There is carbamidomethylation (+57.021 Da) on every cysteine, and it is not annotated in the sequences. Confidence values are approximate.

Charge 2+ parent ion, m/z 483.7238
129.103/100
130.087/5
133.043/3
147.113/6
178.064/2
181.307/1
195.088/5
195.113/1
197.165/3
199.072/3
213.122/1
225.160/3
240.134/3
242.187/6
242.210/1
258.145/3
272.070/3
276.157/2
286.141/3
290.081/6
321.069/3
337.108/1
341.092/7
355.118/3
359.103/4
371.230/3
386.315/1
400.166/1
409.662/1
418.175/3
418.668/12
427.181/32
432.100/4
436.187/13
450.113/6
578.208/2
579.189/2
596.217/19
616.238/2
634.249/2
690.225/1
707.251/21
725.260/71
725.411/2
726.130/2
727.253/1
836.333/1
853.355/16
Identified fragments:
  147.113 y(1) +K
  276.157 y(2) +E
  436.187 y(3) +C
  596.217 y(4) +C
  725.260 y(5) +E
  853.355 y(6) +K
  427.181 y(6)++
  242.187 b(2) +LK
  371.230 b(3) +E
  129.103 y(1)-H2O
  130.087 y(1)-NH3
  258.145 y(2)-H2O
  418.175 y(3)-H2O
  578.208 y(4)-H2O
  579.189 y(4)-NH3
  707.251 y(5)-H2O
  836.333 y(6)-NH3
  418.668 y(6)-NH3++
  225.160 b(2)-NH3
  272.070 int EC-H2O
  290.081 int EC
  321.069 int CC
  432.100 int ECC-H2O
  450.113 int ECC
  133.043 immonium C(cam)
Shortlist:
* LKECCEK 50%
* IKECCEK 50%
These differ only by I and L, which have the same mass.

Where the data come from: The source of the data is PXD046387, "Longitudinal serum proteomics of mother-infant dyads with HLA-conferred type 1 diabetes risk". This one is from Homo sapiens. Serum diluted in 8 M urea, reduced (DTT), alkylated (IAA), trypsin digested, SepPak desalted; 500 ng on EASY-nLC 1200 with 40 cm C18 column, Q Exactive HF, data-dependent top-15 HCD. Recorded for this sample: material: serum; clinical group: HLA-conferred type 1 diabetes risk; time: time of delivery. Proteins were cut into peptides with trypsin. Run on Q Exactive HF, fragmented with HCD.